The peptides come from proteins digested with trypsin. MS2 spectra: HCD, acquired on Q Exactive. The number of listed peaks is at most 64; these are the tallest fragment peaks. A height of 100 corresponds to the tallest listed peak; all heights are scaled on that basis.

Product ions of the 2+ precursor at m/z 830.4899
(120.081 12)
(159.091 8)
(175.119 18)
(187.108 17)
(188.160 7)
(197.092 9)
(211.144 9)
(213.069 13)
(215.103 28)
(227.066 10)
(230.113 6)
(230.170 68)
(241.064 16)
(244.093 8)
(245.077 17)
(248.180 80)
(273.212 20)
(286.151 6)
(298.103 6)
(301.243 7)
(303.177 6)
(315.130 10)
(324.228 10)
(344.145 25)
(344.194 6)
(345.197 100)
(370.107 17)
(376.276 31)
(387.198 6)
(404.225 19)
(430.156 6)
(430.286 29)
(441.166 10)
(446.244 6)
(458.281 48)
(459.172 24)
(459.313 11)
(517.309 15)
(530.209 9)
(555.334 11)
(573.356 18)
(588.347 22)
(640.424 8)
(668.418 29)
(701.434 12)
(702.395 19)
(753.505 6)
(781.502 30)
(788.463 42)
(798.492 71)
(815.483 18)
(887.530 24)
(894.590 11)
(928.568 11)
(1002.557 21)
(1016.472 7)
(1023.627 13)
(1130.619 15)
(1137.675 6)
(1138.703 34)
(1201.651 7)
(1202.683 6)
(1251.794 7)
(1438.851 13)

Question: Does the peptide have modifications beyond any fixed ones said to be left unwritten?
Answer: Yes, it bears a TMT 6/10/11-plex tag on the N-terminus, oxidation on M9 and a TMT 6/10/11-plex tag on K10.

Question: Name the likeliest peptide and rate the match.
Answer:
1. (tmt)-DLPLLIENM(ox)K(tmt) | confident

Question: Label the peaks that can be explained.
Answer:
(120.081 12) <?>
(159.091 8) <?>
(175.119 18) <?>
(187.108 17) <?>
(188.160 7) <?>
(197.092 9) <?>
(211.144 9) <?>
(213.069 13) <?>
(215.103 28) <?>
(227.066 10) <?>
(230.113 6) <?>
(230.170 68) <cleaved tag>
(241.064 16) <?>
(244.093 8) <?>
(245.077 17) <?>
(248.180 80) <?>
(273.212 20) <?>
(286.151 6) <?>
(298.103 6) <?>
(301.243 7) <?>
(303.177 6) <?>
(315.130 10) <?>
(324.228 10) <int(LPL)>
(344.145 25) <?>
(344.194 6) <?>
(345.197 100) <b(1)>
(370.107 17) <?>
(376.276 31) <y(1)>
(387.198 6) <?>
(404.225 19) <?>
(430.156 6) <?>
(430.286 29) <a(2)>
(441.166 10) <?>
(446.244 6) <?>
(458.281 48) <b(2)>
(459.172 24) <?>
(459.313 11) <y(2)-CH4SO>
(517.309 15) <?>
(530.209 9) <?>
(555.334 11) <b(3)>
(573.356 18) <y(3)-CH4SO>
(588.347 22) <?>
(640.424 8) <a(4)>
(668.418 29) <b(4)>
(701.434 12) <?>
(702.395 19) <y(4)-CH4SO>
(753.505 6) <a(5)>
(781.502 30) <b(5)>
(788.463 42) <?>
(798.492 71) <precursor-CH4SO(2+)>
(815.483 18) <y(5)-CH4SO>
(887.530 24) <?>
(894.590 11) <b(6)>
(928.568 11) <y(6)-CH4SO>
(1002.557 21) <?>
(1016.472 7) <?>
(1023.627 13) <b(7)>
(1130.619 15) <?>
(1137.675 6) <b(8)>
(1138.703 34) <y(8)-CH4SO>
(1201.651 7) <?>
(1202.683 6) <?>
(1251.794 7) <y(9)-CH4SO>
(1438.851 13) <?>

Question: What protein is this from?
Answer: Anterior gradient protein 3 (AGR3, Q8TD06), residues 147 to 156.

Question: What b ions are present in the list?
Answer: b1, b2, b3, b4, b5, b6, b7 and b8.